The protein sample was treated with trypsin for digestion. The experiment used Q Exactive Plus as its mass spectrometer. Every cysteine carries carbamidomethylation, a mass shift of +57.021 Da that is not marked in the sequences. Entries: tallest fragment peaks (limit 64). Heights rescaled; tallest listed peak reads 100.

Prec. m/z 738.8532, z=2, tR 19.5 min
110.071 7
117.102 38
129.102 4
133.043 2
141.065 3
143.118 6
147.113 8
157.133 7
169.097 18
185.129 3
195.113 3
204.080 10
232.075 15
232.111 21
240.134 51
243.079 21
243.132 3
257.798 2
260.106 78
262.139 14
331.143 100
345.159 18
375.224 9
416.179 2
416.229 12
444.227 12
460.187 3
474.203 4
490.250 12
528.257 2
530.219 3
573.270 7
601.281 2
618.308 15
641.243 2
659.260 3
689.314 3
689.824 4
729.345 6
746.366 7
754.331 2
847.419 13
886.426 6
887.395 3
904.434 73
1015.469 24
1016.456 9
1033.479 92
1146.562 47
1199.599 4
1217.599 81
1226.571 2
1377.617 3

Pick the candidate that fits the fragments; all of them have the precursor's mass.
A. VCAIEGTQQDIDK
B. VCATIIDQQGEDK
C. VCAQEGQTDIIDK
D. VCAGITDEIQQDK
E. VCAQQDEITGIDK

A: VCAIEGTQQDIDK. b and y ions that find a matching peak: 17 for A, 8 for B, 9 for C, 8 for D and 9 for E.

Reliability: 99%
Annotated peaks:
ion	m/z
y1-H2O	129.102
Imm-C(cam)	133.043
y1	147.113
int. AI-CO	157.133
int. AI	185.129
int. CA-CO	204.080
int. CA	232.075
a2	232.111
int. IE	243.132
b2	260.106
y2	262.139
b3	331.143
int. CAI	345.159
y3	375.224
int. EGTQ	416.179
a4	416.229
b4	444.227
int. CAIE	474.203
y4	490.250
b5	573.270
y5-NH3	601.281
y5	618.308
y12²⁺	689.314
y6-NH3	729.345
y6	746.366
y7	847.419
y8-H2O	886.426
y8	904.434
y9-H2O	1015.469
y9-NH3	1016.456
y9	1033.479
y10	1146.562
y11-H2O	1199.599
y11	1217.599
y12	1377.617